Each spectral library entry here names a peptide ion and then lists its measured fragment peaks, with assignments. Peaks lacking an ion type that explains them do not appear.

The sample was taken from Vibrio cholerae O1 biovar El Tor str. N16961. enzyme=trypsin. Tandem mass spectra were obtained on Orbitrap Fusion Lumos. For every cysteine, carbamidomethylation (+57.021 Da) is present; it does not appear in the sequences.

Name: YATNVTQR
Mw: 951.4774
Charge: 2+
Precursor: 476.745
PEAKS
    [136.076, 100] = immonium Y
    [175.119, 23] = y1
    [207.113, 73] = a2
    [216.096, 14] = TN internal
    [235.107, 34] = b2
    [386.211, 15] = y3-H2O
    [404.226, 43] = y3
    [503.293, 28] = y4
    [617.332, 31] = y5
    [718.384, 94] = y6
    [789.424, 30] = y7
$$$$
P(correct): 0.99

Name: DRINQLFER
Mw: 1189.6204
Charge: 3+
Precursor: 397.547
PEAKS
    [101.071, 18] = immonium Q
    [120.081, 36] = immonium F
    [158.093, 7] = y1-NH3
    [175.119, 57] = y1
    [228.134, 7] = IN internal
    [250.135, 7] = b4^2
    [255.109, 14] = b2-NH3
    [272.136, 16] = b2
    [304.162, 21] = y2
    [385.221, 11] = b3
    [451.230, 100] = y3
    [499.262, 31] = b4
    [564.312, 19] = y4
    [599.323, 19] = a5
    [610.295, 17] = b5-NH3
    [627.321, 37] = b5
$$$$
P(correct): 0.99